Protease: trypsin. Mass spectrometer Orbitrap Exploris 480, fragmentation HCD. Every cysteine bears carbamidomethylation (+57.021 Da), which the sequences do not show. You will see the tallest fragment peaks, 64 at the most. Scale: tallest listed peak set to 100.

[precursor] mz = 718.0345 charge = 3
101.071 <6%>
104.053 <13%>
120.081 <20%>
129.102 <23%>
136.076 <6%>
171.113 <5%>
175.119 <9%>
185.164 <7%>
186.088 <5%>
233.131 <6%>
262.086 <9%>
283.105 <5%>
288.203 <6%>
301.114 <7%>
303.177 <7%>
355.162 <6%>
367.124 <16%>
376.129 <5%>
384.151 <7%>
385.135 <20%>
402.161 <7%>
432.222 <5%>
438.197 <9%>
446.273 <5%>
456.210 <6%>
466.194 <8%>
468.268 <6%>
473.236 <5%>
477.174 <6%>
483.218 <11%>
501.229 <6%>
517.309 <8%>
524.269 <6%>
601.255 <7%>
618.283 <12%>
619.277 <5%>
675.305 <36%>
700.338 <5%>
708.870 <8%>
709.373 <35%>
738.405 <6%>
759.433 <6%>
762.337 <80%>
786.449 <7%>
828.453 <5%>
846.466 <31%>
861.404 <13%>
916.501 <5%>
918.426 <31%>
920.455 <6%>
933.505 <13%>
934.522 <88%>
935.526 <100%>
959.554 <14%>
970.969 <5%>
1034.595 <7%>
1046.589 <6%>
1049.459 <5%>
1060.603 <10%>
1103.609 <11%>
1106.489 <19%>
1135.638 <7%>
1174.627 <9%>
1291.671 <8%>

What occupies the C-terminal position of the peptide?
R, arginine.

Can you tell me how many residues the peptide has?
Residues: 21.

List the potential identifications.
LKNTDLTFIGMGVSGGEEGAR (probable)

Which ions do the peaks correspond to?
175.12: y1
303.18: y3
432.22: y4
618.28: y6
675.31: y7
762.34: y8
861.40: y9
918.43: y10
1049.46: y11
1106.49: y12
933.51: b8
1046.59: b9
1103.61: b10
1291.67: b12
601.26: y6-NH3
104.05: imm. M
120.08: imm. F
Probably co-isolated: M[Oxidation]DNTISELAASIR/2 at m/z 718.85, with y2 288.20, y4 446.27, y5 517.31, y7 759.43, y8 846.47, y9 959.55, y10 1060.60